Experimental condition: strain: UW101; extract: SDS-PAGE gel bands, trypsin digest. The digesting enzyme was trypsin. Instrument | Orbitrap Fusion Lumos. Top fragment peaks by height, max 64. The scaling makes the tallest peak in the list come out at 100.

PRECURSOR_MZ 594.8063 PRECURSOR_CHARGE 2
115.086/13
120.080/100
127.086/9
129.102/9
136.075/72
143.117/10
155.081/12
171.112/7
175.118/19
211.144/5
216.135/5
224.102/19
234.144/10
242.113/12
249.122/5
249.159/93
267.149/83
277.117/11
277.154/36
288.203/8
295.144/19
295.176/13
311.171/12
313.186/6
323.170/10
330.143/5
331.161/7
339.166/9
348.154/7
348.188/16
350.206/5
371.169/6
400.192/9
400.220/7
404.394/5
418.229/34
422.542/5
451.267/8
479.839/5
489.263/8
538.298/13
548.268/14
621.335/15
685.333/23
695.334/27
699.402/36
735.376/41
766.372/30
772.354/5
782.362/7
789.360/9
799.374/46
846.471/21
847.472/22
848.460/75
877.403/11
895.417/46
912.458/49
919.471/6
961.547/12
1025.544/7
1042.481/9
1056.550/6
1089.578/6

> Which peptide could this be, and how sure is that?
YLLNM[+15.9949]SYLR
Confidence: 0.99

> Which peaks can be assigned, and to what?
| m/z | ion |
|---|---|
| 175.118 | y1 |
| 288.203 | y2 |
| 451.267 | y3 |
| 538.298 | y4 |
| 685.333 | y5 |
| 799.374 | y6 |
| 400.192 | y6++ |
| 912.458 | y7 |
| 1025.544 | y8 |
| 277.154 | b2 |
| 621.335 | y5-CH4SO |
| 735.376 | y6-CH4SO |
| 848.460 | y7-CH4SO |
| 961.547 | y8-CH4SO |
| 249.159 | a2 |
| 136.075 | Imm-Y |
Likely co-fragmented peptide: FFEAFEANSK (2+, m/z 595.28): y2 234.144, b2 295.144, y3 348.188, y5 548.268, y6 695.334, y7 766.372, y8 895.417, y9 1042.481